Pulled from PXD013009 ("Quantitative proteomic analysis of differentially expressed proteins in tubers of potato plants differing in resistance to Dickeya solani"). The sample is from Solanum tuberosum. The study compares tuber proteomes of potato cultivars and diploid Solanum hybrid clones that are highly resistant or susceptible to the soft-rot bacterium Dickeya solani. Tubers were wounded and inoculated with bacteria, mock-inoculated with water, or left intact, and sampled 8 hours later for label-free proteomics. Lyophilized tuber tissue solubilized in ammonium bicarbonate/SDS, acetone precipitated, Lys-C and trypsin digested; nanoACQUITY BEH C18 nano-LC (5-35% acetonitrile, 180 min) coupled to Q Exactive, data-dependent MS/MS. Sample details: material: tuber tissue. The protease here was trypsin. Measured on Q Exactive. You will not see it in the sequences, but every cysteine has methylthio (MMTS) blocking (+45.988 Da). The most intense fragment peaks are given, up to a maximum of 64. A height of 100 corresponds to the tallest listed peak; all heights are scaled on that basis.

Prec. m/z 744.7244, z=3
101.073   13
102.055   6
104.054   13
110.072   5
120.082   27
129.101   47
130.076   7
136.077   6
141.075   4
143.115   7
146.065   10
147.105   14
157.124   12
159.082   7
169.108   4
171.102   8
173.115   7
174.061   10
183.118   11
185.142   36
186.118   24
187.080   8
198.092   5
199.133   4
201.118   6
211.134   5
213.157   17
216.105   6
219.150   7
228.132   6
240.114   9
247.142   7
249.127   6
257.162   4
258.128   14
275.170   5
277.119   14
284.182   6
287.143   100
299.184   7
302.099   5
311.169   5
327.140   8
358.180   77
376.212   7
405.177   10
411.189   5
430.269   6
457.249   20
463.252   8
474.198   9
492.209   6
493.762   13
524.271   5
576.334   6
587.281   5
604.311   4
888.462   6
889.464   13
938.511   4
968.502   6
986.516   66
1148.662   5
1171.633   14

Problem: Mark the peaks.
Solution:
y2 275.170
y4 463.252
y5 576.334
y8 889.464
y9 986.516
y9++ 493.762
y11 1171.633
y16++ 888.462
b1 174.061
b2 287.143
b3 358.180
b4 457.249
b5 604.311
y1-H2O 129.101
y2-H2O 257.162
y9-H2O 968.502
a1 146.065
int VF-CO 219.150
int VF 247.142
int FE 277.119
int FEQ 405.177
int PPSE 411.189
int FEQS 492.209
int PPSEL 524.271
immonium E 102.055
immonium M 104.054
immonium F 120.082

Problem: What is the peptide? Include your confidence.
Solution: [Acetyl]-MLAVFEQSIGKPPSELSTQK
Confidence in the match: 0.99
Other candidates: -